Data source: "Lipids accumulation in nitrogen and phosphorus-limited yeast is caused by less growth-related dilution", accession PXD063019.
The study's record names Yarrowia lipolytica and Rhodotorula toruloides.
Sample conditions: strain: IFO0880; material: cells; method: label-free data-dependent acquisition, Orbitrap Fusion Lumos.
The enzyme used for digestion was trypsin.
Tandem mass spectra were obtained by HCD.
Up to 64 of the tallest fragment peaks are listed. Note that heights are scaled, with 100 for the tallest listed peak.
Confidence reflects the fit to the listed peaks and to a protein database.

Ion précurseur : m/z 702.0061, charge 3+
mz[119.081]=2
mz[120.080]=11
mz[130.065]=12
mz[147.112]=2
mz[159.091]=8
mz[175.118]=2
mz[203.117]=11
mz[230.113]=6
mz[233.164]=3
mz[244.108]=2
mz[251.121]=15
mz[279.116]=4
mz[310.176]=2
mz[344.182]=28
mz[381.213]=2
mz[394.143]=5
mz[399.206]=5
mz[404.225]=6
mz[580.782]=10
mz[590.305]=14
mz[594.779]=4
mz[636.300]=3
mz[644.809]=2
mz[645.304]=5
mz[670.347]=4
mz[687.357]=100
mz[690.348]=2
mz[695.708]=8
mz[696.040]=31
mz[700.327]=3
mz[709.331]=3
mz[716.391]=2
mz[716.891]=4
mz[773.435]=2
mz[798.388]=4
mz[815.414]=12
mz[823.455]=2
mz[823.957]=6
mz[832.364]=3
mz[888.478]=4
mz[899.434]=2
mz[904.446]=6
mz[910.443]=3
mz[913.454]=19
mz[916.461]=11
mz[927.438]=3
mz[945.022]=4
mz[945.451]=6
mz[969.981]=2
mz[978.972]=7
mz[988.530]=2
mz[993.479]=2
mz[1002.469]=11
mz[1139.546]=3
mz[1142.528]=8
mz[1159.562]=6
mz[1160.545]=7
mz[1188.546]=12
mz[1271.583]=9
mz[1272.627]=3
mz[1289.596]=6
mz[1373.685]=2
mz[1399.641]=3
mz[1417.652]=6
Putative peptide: FMDLSHTLGWTQPWTQR
Probability: 99%
Modifications: none; Molecular formula: C96H138N26O26S; Calculated monoisotopic mass: 2102.9996 Da; Matched intensity: 72%; Backbone bonds with an ion: 13 of 16; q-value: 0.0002; Order taken from the database: L4-H6, T15-Q16
Ion assignments:
m/z 120.080: imm(F)
m/z 159.091: imm(W)
m/z 175.118: y1
m/z 230.113: int. TQ
m/z 244.108: int. GW
m/z 251.121: a2
m/z 279.116: b2
m/z 344.182: y5(2+)
m/z 394.143: b3
m/z 399.206: y6-H2O(2+)
m/z 404.225: y3
m/z 590.305: y4
m/z 594.779: b10(2+)
m/z 636.300: b11-H2O(2+)
m/z 645.304: b11(2+)
m/z 687.357: y5
m/z 700.327: b12-H2O(2+)
m/z 709.331: b12(2+)
m/z 798.388: y6-NH3
m/z 815.414: y6
m/z 832.364: b7
m/z 899.434: y7-NH3
m/z 904.446: y15-H2O(2+)
m/z 913.454: y15(2+)
m/z 916.461: y7
m/z 927.438: b8-H2O
m/z 945.451: b8
m/z 978.972: y16(2+)
m/z 1002.469: b9
m/z 1142.528: y9-NH3
m/z 1159.562: y9
m/z 1188.546: b10
m/z 1271.583: b11-H2O
m/z 1289.596: b11
m/z 1373.685: y11
m/z 1399.641: b12-H2O
m/z 1417.652: b12